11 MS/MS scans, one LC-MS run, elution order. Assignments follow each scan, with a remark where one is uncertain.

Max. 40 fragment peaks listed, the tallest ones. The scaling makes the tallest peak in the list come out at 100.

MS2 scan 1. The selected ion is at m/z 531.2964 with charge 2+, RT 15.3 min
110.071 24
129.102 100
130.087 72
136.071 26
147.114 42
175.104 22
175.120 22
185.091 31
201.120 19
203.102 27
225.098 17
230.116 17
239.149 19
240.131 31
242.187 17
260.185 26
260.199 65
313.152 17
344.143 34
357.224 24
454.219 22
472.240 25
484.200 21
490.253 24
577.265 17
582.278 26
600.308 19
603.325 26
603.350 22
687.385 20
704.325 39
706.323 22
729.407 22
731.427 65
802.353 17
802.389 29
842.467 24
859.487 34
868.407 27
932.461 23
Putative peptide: TTQKLDDLK (99%)
Monoisotopic mass: 1060.5764 Da
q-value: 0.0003
Order not shown by the fragments: none
Identified fragments:
y1: 147.114
y2: 260.199
y4: 490.253
y5: 603.325
y6: 731.427
y7: 859.487
b2: 203.102
b7: 802.389
y1-H2O: 129.102
y1-NH3: 130.087
y2-H2O: 242.187
y4-H2O: 472.240
y7-NH3: 842.467
b2-H2O: 185.091
b3-H2O: 313.152
a2: 175.104
int LDD: 344.143

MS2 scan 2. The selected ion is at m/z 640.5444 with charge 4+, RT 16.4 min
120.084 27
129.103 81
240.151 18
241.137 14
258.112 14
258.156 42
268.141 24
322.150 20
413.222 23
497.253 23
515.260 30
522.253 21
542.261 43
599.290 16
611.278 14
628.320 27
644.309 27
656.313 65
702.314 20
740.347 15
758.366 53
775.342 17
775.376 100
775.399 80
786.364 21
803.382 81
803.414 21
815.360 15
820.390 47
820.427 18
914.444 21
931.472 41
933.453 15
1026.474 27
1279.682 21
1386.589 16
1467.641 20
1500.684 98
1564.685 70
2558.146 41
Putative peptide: RQQEGGFKPNYM[Oxidation]ENREQEM[Oxidation]R (90%)
Monoisotopic mass: 2558.1391 Da
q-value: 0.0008
Order not shown by the fragments: R1-Q3, P9-E18, M19-R20
Identified fragments:
y2: 322.150
b3: 413.222
b4: 542.261
b5: 599.290
b6: 656.313
b7: 803.382
b8: 931.472
y2-CH4SO: 258.156
b2-NH3: 268.141
b7-NH3: 786.364
b8-NH3: 914.444
b11-H2O^2+: 644.309
b13-NH3: 1564.685
imm F: 120.084

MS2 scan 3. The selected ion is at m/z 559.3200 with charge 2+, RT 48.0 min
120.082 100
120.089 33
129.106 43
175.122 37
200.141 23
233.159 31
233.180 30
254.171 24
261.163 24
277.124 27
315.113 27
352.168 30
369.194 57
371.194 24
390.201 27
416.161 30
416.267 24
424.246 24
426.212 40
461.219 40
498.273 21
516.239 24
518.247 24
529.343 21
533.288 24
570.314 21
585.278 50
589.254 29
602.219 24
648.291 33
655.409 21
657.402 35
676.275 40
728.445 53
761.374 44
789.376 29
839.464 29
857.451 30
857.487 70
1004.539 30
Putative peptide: IFEAQIAGLR (99%)
Monoisotopic mass: 1116.6291 Da
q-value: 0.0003
Order not shown by the fragments: A7-L9
Identified fragments:
y1: 175.122
y4: 416.267
y5: 529.343
y6: 657.402
y7: 728.445
y8: 857.487
y9: 1004.539
b2: 261.163
b3: 390.201
y8-H2O: 839.464
imm F: 120.082

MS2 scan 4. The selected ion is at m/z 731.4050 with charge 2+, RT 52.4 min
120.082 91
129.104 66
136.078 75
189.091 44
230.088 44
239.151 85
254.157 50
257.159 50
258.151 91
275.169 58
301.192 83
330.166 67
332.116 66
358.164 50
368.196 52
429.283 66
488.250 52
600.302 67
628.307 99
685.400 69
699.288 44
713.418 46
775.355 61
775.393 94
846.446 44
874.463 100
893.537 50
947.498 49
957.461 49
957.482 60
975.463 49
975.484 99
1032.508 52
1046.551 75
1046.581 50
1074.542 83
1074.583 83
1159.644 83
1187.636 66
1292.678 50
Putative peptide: DRLNEFVTVLQK (90%)
Monoisotopic mass: 1460.7987 Da
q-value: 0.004
Order not shown by the fragments: D1-E5, V7-T8, Q11-K12
Identified fragments:
y2: 275.169
b5: 628.307
b6: 775.355
b8: 975.484
b8^2+: 488.250
b9: 1074.542
b10: 1187.636
y2-H2O: 257.159
b3-NH3: 368.196
b8-H2O: 957.482
a5: 600.302
a9: 1046.551
a10: 1159.644
imm F: 120.082

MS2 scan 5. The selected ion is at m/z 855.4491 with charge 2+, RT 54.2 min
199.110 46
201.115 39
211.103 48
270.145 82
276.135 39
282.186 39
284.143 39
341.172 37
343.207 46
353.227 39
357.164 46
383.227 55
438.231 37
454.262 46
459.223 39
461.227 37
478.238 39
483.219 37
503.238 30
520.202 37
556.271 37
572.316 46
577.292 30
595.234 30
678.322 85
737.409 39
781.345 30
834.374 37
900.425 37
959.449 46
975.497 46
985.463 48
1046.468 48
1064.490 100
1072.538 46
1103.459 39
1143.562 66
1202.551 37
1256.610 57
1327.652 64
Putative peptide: TPALALASGPC[Carbamidomethyl]VYVYK (90%)
Monoisotopic mass: 1708.8858 Da
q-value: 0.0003
Order not shown by the fragments: T1-P2, A7-S8, G9-V12, Y13-K16
Identified fragments:
y4: 572.316
y8: 985.463
y10: 1143.562
y11: 1256.610
y12: 1327.652
b2: 199.110
b3: 270.145
b4: 383.227
b5: 454.262

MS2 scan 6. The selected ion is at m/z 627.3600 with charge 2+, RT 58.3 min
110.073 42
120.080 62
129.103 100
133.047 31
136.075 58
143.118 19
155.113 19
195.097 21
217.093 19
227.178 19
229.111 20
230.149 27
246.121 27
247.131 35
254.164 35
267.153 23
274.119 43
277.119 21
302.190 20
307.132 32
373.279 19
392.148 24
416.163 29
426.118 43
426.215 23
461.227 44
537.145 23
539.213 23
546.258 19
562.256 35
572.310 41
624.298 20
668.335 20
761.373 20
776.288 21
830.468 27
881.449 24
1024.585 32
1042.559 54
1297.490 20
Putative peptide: TKFFEDLILK (60%)
Identified fragments:
y3: 373.279
y8: 1024.585
b2: 230.149
b7: 881.449
y1-H2O: 129.103
imm F: 120.080

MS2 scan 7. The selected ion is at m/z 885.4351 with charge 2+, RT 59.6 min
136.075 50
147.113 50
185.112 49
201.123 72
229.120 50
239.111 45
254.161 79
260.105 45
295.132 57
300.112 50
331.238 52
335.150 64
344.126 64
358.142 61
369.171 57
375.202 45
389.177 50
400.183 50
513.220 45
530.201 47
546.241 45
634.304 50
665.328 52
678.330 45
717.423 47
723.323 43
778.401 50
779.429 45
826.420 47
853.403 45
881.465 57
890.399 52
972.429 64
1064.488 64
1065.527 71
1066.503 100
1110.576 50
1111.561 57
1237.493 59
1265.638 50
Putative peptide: QMTADLETYSDLAALK (90%)
Monoisotopic mass: 1768.8553 Da
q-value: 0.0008
Order not shown by the fragments: Q1-M2, T3-L6, E7-T8, S10-A13, A14-L15
Identified fragments:
y1: 147.113
y3: 331.238
y7: 717.423
y10: 1110.576
b2: 260.105
b8: 890.399
b3-NH3: 344.126
b5-NH3: 530.201
b11-H2O: 1237.493
imm Y: 136.075

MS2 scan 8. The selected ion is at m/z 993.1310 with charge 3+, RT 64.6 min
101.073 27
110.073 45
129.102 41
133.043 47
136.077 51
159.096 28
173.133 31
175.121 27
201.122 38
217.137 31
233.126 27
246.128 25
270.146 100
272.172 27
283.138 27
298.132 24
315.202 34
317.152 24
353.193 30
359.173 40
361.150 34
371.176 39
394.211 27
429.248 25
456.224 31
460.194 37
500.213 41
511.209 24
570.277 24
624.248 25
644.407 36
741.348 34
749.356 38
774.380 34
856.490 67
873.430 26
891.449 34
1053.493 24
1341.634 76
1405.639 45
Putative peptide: SLC[Carbamidomethyl]IPFNPLC[Carbamidomethyl]ELQPGAM[Oxidation]C[Carbamidomethyl]VC[Carbamidomethyl]GKNPAK (60%)
Identified fragments:
y3: 315.202
y4: 429.248
y7: 774.380
y13: 1405.639
b2: 201.122
b3: 361.150
y1-H2O: 129.102
y13-CH4SO: 1341.634
b4-H2O: 456.224
imm C(cam): 133.043

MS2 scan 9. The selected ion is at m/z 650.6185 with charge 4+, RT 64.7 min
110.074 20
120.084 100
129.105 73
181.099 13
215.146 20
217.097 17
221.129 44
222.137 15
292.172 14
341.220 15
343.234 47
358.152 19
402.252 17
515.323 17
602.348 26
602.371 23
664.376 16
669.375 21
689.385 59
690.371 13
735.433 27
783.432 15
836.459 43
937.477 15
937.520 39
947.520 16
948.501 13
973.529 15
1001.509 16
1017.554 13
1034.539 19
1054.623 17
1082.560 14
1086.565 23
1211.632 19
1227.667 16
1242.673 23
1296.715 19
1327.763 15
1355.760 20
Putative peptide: KLLEGEESRISLPLPTFSSLNLR (90%)
Monoisotopic mass: 2598.4381 Da
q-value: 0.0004
Order not shown by the fragments: K1-S11, P13-P15, N21-R23
Identified fragments:
y3: 402.252
y4: 515.323
y5: 602.371
y6: 689.385
y7: 836.459
y8: 937.520
b11: 1242.673
b12: 1355.760
y9-NH3: 1017.554
y11-NH3: 1227.667
b12-H2O^2+: 669.375
b17-NH3^2+: 947.520
b19-NH3^2+: 1034.539
a12: 1327.763
int LNL: 341.220

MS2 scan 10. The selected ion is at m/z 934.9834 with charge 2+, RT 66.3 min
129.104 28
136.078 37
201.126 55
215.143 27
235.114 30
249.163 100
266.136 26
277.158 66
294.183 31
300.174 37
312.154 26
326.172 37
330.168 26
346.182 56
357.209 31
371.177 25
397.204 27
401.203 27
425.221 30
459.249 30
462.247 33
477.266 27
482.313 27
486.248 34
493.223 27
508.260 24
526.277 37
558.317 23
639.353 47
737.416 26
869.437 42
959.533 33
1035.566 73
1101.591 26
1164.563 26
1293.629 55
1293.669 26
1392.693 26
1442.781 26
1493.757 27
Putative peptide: LYVTVEEPDLAITMFK (99%)
Monoisotopic mass: 1867.9641 Da
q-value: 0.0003
Order not shown by the fragments: L1-Y2, P8-A11, F15-K16
Identified fragments:
y2: 294.183
y3: 425.221
y4: 526.277
y5: 639.353
y9: 1035.566
y11: 1293.629
y12: 1392.693
y13: 1493.757
b2: 277.158
b4: 477.266
y1-H2O: 129.104
y4-H2O: 508.260
y15-H2O^2+: 869.437
a2: 249.163
int TVE-H2O: 312.154
int PDL: 326.172
int TVE: 330.168
int ITM: 346.182
imm Y: 136.078

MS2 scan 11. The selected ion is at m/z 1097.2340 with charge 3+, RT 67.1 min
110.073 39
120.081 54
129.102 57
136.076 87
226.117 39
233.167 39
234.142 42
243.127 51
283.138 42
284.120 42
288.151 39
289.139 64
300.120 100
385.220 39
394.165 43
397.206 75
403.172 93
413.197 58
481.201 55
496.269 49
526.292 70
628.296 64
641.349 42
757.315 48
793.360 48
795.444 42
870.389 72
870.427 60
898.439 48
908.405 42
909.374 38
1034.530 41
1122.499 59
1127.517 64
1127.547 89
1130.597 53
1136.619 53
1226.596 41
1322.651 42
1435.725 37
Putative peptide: C[Carbamidomethyl]KNPGELVNGKVEIPSDLLVGSIIEFSC[Carbamidomethyl]SK (90%)
Monoisotopic mass: 3288.6734 Da
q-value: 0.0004
Order not shown by the fragments: C1-N3, P4-V8, N9-L19, G21-I23, E25-F26, S29-K30
Identified fragments:
y2: 234.142
y3: 394.165
y4: 481.201
y6: 757.315
y7: 870.389
y10: 1127.547
y11: 1226.596
b3: 403.172
b8: 898.439
y1-H2O: 129.102
y12-NH3: 1322.651
y13-NH3: 1435.725
y21-H2O^2+: 1130.597
int PGE: 284.120
int PGEL: 397.206
int IPSD: 413.197
int PGELV: 496.269
imm F: 120.081

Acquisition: The sample is from Mus musculus. The sample: material: testis; genotype: pAcr-EGFP transgenic; extract: anti-GFP immunoprecipitation. Protease: trypsin. Data acquired on TripleTOF 5600.